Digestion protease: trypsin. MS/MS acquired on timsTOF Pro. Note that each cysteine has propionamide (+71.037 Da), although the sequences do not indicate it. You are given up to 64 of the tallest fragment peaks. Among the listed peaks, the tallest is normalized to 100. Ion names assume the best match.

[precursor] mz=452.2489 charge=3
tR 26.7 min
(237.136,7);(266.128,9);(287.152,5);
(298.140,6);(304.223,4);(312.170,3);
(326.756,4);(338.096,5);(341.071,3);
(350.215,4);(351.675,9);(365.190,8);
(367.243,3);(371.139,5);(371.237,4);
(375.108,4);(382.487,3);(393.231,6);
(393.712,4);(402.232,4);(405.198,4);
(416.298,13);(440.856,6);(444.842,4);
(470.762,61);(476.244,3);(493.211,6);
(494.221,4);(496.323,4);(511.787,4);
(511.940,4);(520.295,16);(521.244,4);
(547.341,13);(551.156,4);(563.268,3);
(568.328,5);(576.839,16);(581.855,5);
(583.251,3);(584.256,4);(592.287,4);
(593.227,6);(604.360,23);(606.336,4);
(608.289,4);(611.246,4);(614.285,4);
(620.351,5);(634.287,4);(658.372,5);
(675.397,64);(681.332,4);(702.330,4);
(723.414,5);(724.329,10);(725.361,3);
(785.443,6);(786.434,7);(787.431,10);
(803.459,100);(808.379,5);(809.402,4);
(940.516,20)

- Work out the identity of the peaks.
  803.459	y7
675.397	y6
470.762	y8 2+
604.360	y5
940.516	y8
520.295	y9 2+
576.839	y10 2+
547.341	y4
416.298	y3
266.128	HQ internal
365.190	VHQ internal
237.136	VH internal
786.434	y7-NH3
298.140	b3-H2O
568.328	y10-NH3 2+
658.372	y6-NH3
620.351	y11 2+
402.232	y7 2+
511.787	y9-NH3 2+

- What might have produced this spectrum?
  1. DSIVHQAGMLKR, high, 99%

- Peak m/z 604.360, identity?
  The ion observed at m/z 604.360 is y5. It represents the last 5 residues (GMLKR), charge 1+.

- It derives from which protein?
  Actin-related protein 2/3 complex subunit 2 (ARPC2, O15144), residues 107 to 118.

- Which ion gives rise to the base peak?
  The peak at m/z 803.459 is y7: the last 7 residues (QAGMLKR), charge 1+.